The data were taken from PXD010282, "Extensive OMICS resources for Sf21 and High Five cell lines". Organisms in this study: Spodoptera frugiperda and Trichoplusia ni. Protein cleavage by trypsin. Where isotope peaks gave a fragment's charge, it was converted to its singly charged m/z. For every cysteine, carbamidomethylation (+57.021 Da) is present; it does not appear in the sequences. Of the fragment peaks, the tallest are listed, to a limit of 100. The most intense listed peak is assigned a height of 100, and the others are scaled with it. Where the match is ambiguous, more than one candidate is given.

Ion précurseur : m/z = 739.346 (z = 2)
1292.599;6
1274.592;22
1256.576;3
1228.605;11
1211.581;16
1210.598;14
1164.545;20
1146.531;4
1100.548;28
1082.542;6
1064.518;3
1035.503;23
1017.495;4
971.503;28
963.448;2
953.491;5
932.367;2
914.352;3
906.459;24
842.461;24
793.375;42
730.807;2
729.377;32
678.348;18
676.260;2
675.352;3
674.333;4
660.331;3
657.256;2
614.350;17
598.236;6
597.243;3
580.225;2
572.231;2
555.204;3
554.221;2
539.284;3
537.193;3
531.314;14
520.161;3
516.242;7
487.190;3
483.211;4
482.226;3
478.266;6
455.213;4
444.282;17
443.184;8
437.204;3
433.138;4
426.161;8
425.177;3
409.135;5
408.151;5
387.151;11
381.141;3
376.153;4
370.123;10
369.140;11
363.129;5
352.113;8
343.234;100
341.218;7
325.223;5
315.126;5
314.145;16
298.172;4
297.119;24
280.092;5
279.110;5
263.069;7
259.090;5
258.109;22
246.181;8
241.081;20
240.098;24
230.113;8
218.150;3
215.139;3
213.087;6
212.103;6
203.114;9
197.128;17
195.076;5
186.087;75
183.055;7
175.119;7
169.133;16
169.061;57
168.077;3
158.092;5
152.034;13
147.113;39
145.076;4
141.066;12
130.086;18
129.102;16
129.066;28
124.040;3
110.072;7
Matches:
* GQQEEIDM[+15.9949]STPVK | 99%
Chemical formula: C60H100N16O25S
Monoisotopic mass: 1476.6766 Da
Cleavages seen: 11 of 12
Neutral mass: 1476.677 Da
Order not fixed by the main ion series: G1-Q2
Peak annotations: 343.234 is y3, 186.087 is b2, 169.061 is b2-NH3, 793.375 is y7, 147.113 is y1, 729.377 is y7-CH4SO, 1100.548 is y10-CH4SO, 971.503 is y9-CH4SO, 297.119 is b3-NH3, 842.461 is y8-CH4SO, 240.098 is int. QE-H2O, 906.459 is y8, 1035.503 is y9, 1274.592 is y11-H2O, 258.109 is int. QE, 1164.545 is y10, 241.081 is int. EE-H2O, 678.348 is y6, 130.086 is y1-NH3, 614.350 is y6-CH4SO, 444.282 is y4, 197.128 is int. PV, 314.145 is b3, 129.102 is y1-H2O, 169.133 is int. PV-CO, 531.314 is y5, 387.151 is int. QEE, 1228.605 is y11-CH4SO, 369.140 is int. QEE-H2O, 443.184 is b4, 230.113 is int. QE-CO, 426.161 is b4-NH3, 246.181 is y2, 263.069 is int. DM[+15.9949], 1292.599 is y11, 259.090 is int. EE, 158.092 is a2, 325.223 is y3-H2O, 1146.531 is y10-H2O, 1017.495 is y9-H2O, 376.153 is int. IDM[+15.9949], 555.204 is b5-NH3, 425.177 is b4-H2O, 168.077 is b2-H2O, 660.331 is y6-H2O, 554.221 is b5-H2O, 572.231 is b5